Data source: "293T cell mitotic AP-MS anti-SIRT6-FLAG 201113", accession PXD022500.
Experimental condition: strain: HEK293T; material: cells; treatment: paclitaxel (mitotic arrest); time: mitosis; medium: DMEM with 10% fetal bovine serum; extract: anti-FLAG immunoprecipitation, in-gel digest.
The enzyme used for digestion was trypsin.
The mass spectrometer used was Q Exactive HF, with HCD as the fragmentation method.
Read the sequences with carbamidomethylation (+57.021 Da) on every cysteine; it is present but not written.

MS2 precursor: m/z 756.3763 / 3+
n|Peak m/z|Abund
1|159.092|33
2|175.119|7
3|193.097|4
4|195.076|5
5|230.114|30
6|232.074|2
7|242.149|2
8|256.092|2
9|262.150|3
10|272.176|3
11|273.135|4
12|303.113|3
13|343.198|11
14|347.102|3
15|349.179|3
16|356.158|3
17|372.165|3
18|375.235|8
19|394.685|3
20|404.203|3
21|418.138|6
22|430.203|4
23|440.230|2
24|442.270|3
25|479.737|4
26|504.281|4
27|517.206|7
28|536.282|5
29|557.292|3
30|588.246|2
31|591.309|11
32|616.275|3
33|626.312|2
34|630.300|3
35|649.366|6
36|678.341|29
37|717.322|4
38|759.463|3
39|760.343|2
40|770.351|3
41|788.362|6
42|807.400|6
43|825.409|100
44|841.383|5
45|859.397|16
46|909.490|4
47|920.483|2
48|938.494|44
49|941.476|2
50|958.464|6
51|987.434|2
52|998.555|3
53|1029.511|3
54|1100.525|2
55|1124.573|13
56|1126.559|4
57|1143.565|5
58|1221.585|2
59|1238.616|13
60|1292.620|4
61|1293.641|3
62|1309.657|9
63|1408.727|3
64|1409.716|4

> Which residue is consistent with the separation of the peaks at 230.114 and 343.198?
The step is 113.084; leucine or isoleucine (L/I) has residue mass 113.084 and matches it.

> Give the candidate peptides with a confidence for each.
TQIVDCAAVANWIFSSELSR - 0.99

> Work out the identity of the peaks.
159.092: immonium W | 175.119: y(1) | 230.114: b(2) | 232.074: int. CA | 242.149: int. QI | 262.150: y(2) | 303.113: int. CAA | 343.198: b(3) | 347.102: int. DCA | 372.165: int. ANW | 375.235: y(3) | 404.203: y(7)-H2O(2+) | 418.138: int. DCAA | 442.270: b(4) | 504.281: y(4) | 557.292: b(5) | 591.309: y(5) | 678.341: y(6) | 717.322: b(6) | 770.351: b(7)-H2O | 788.362: b(7) | 807.400: y(7)-H2O | 825.409: y(7) | 841.383: b(8)-H2O | 859.397: b(8) | 920.483: y(8)-H2O | 938.494: y(8) | 958.464: b(9) | 1029.511: b(10) | 1124.573: y(9) | 1221.585: y(10)-NH3 | 1238.616: y(10) | 1292.620: y(11)-NH3 | 1309.657: y(11) | 1408.727: y(12)